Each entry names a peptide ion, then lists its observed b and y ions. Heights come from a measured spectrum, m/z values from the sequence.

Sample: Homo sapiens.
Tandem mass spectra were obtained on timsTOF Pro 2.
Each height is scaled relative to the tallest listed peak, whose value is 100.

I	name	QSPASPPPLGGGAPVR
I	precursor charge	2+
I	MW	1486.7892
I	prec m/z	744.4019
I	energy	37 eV
peak,mz,height [%],Annotation
1,384.188,41,b4
2,471.220,41,b5
3,613.342,39,y7
4,665.325,64,b7
5,726.426,57,y8
6,823.478,77,y9
7,875.462,15,b9
8,920.531,100,y10
9,1017.584,51,y11
10,1104.616,41,y12
11,1272.706,28,y14
$$$$

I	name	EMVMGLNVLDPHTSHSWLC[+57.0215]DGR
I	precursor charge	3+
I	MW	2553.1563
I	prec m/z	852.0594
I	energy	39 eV
peak,mz,height [%],Annotation
1,261.090,59,b2
2,360.159,68,b3
3,507.198,42,y4
4,548.221,54,b5
5,559.246,77,y9++
6,620.282,68,y5
7,661.305,55,b6
8,678.299,66,y11++
9,726.826,75,y12++
10,775.348,64,b7
11,784.339,100,y13++
12,806.361,61,y6
13,840.881,92,y14++
14,874.416,46,b8
15,890.415,45,y15++
16,893.393,46,y7
17,947.437,99,y16++
18,987.500,26,b9
19,1003.979,53,y17++
20,1030.452,56,y8
21,1032.489,83,y18++
22,1098.010,65,y19++
23,1102.527,51,b10
24,1117.484,6,y9
25,1147.544,61,y20++
26,1218.532,37,y10
27,1355.591,25,y11
$$$$

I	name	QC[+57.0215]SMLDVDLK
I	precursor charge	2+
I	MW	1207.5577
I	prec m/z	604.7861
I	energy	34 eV
peak,mz,height [%],Annotation
1,260.197,100,y2
2,289.096,56,b2
3,474.292,44,y4
4,507.169,83,b4
5,589.319,81,y5
6,702.403,65,y6
7,833.444,30,y7
8,920.476,28,y8
9,949.375,38,b8
$$$$

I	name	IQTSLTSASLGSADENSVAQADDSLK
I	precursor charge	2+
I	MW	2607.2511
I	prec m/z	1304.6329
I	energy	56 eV
peak,mz,height [%],Annotation
1,543.314,84,b5
2,577.283,71,y5
3,644.361,61,b6
4,648.320,60,y6
5,776.378,100,y7
6,802.430,45,b8
7,847.416,44,y8
8,889.463,68,b9
9,946.484,55,y9
10,1002.547,33,b10
11,1059.568,44,b11
12,1146.600,52,b12
13,1332.664,48,b14
14,1391.629,51,y13
$$$$

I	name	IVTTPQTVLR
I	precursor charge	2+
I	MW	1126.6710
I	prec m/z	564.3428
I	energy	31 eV
peak,mz,height [%],Annotation
1,314.207,70,b3
2,488.319,50,y4
3,616.378,89,y5
4,713.430,74,y6
5,814.478,50,y7
6,915.526,100,y8
7,1014.594,14,y9
$$$$

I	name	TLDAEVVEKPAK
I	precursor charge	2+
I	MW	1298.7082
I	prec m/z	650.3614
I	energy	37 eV
peak,mz,height [%],Annotation
1,215.139,33,b2
2,315.203,47,y3
3,330.166,24,b3
4,401.203,28,b4
5,443.298,20,y4
6,530.246,40,b5
7,572.340,32,y5
8,629.314,25,b6
9,671.409,100,y6
10,728.383,21,b7
11,770.477,34,y7
12,899.520,61,y8
13,970.557,21,y9
14,985.520,14,b9
15,1085.584,26,y10
16,1153.610,16,b11
$$$$

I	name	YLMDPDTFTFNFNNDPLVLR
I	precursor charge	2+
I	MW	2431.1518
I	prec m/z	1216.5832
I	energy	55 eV
peak,mz,height [%],Annotation
1,387.271,100,y3
2,523.222,65,b4
3,597.408,93,y5
4,620.275,70,b5
5,826.478,66,y7
6,836.349,41,b7
7,983.418,30,b8
8,1087.589,76,y9
9,1201.632,91,y10
10,1449.749,19,y12
$$$$

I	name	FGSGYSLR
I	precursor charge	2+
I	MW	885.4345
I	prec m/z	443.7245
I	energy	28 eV
peak,mz,height [%],Annotation
1,205.097,19,b2
2,288.203,21,y2
3,292.129,8,b3
4,538.298,21,y4
5,595.320,44,y5
6,682.352,100,y6
7,739.373,13,y7
$$$$